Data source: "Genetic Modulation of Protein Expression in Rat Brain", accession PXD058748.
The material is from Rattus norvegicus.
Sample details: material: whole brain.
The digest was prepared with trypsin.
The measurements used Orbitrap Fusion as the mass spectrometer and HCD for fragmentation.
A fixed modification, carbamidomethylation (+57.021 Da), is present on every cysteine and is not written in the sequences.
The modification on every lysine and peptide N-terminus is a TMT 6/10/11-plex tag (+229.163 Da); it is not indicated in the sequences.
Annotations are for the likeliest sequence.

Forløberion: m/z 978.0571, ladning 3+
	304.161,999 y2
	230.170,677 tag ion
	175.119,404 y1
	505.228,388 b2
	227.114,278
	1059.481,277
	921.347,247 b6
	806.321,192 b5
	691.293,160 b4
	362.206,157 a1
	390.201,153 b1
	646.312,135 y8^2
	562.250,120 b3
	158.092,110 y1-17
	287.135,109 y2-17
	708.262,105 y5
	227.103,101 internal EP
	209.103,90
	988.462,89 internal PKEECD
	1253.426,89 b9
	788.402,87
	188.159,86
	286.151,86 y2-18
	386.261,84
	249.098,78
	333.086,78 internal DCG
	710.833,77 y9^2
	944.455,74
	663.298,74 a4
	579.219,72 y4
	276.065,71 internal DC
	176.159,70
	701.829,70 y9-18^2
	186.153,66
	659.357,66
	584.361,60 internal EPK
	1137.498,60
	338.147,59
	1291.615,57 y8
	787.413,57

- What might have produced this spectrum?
  CDGEDDCGDGSDEPKEECDER
Confidence: 99%

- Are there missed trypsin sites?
  Count: 1. Location: after K15.

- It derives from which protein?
  Prolow-density lipoprotein receptor-related protein 1 (Lrp1, G3V928), residues 3515 to 3535.

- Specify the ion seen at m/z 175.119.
  m/z: 175.119 | Ion: y1 | Description: the last residue (R), charge 1+

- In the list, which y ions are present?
  y1, y2, y4, y5, y8 and y9.